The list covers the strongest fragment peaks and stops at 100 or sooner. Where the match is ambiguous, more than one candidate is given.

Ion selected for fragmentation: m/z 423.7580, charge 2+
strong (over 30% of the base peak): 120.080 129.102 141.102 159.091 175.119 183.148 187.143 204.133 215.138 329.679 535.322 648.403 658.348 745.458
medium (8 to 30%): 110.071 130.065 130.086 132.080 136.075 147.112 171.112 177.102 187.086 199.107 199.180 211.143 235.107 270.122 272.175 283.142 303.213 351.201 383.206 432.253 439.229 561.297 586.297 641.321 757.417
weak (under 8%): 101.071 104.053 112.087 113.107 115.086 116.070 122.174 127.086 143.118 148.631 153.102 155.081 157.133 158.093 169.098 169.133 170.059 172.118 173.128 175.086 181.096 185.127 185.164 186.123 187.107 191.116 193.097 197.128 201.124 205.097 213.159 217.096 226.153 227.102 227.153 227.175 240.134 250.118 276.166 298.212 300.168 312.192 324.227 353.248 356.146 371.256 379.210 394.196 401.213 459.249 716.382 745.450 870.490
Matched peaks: 120.080 = imm(F), 745.458 = y7, 129.102 = y1-H2O, 535.322 = y5, 648.403 = y6, 204.133 = y2, 351.201 = y3, 171.112 = a2, 199.107 = b2, 147.112 = y1, 130.086 = y1-NH3, 186.123 = y2-H2O, 298.212 = int LIA, 312.192 = b3, 187.107 = y2-NH3, 324.227 = int PLI, 181.096 = b2-H2O, 172.118 = a2 M+1
Call: TPLIAFGK (prob. 0.98)
Mods: none
Molecular formula: C41H67N9O10
Mass error: +0.4 ppm
Explained intensity: 29%
Backbone bonds with an ion: 6 of 7
Precursor neutral mass: 845.501 Da
Order not shown by the fragments: I4-A5

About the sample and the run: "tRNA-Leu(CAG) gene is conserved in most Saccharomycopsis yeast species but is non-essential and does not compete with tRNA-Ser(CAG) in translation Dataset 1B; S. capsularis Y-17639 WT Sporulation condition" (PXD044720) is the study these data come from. Derived from Saccharomycopsis capsularis. Sample details: strain: Y-17639; genotype: wild type; material: cells; medium: YM agar; time: 24 days; condition: sporulation. Enzymatic digestion was performed using trypsin. Data were collected on Q Exactive. Note that fragments of known charge are reported as if singly charged.